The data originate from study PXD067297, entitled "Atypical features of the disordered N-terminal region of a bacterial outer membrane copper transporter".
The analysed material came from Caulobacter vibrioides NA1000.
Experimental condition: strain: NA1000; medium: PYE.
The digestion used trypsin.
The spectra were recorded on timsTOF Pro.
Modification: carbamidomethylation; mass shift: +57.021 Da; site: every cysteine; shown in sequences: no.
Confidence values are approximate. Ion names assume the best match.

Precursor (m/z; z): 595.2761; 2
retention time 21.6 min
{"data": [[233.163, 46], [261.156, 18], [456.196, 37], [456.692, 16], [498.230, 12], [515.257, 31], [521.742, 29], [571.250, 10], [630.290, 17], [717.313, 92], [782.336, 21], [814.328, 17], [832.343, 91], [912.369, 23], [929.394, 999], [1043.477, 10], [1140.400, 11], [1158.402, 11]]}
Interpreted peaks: 233.16 a2+ | 261.16 b2+ | 456.20 y8-H2O++ | 456.69 y8-NH3++ | 498.23 y4-NH3+ | 515.26 y4+ | 521.74 b9++ | 571.25 internal PDSDR | 630.29 y5+ | 717.31 y6+ | 814.33 y7-H2O+ | 832.34 y7+ | 912.37 y8-NH3+ | 929.39 y8+
Peptide matches:
- FLPDSDRPNE (confident, 99%)
Modifications: none
Chemical formula: C51H76N14O19
Calculated mass: 1188.5411 Da
Precursor error: -2.9 ppm
Intensity explained: 96%
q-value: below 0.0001